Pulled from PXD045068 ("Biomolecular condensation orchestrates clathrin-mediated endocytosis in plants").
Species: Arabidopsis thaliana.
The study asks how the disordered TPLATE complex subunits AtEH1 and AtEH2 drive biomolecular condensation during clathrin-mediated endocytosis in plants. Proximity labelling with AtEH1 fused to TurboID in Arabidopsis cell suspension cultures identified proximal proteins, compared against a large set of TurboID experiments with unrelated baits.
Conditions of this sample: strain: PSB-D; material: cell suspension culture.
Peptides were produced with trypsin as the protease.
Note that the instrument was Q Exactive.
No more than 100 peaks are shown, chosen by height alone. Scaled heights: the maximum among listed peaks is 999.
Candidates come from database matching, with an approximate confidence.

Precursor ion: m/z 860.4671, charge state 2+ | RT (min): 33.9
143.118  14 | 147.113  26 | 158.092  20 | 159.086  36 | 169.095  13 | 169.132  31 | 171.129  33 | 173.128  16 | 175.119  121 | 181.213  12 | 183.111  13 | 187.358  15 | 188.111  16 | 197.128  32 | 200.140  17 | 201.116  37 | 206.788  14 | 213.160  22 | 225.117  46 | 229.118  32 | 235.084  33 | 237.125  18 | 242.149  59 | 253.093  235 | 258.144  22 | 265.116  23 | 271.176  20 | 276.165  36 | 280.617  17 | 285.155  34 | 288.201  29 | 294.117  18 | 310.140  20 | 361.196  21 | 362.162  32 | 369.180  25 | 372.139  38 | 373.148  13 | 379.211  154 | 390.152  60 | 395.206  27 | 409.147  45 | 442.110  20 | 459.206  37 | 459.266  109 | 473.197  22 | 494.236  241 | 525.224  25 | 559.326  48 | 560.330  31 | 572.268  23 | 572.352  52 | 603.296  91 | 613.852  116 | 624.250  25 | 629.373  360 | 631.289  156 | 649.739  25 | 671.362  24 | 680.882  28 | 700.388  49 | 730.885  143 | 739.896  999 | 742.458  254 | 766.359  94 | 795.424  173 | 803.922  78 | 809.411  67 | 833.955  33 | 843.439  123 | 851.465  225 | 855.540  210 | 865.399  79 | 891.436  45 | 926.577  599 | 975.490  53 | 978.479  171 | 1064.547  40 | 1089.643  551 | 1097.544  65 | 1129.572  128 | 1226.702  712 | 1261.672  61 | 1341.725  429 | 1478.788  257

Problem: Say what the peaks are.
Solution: 739.90 y(13)(2+); 1226.70 y(11); 926.58 y(9); 1089.64 y(10); 1341.73 y(12); 629.37 y(6); 1478.79 y(13); 742.46 y(7); 494.24 b(4); 253.09 HD internal; 851.47 precursor-H2O(2+); 855.54 y(8); 978.48 b(8); 631.29 b(5); 379.21 b(3); 730.89 y(13)-H2O(2+); 175.12 y(1); 613.85 y(11)(2+); 459.27 y(4); 603.30 a(5); 865.40 b(7); 803.92 y(14)(2+); 1261.67 b(11); 390.15 HDH internal; 242.15 b(2); 572.35 y(5); 285.16 LGN internal; 288.20 y(2); 671.36 y(12)(2+); 361.20 b(3)-H2O; 158.09 y(1)-NH3; 271.18 y(2)-NH3

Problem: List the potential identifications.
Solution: LQHDHYALLGLGNLR [0.99]

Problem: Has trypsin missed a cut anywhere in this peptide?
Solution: No.

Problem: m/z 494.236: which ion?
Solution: You are looking at b(4) at m/z 494.236, which corresponds to the first 4 residues (LQHD), charge 1+.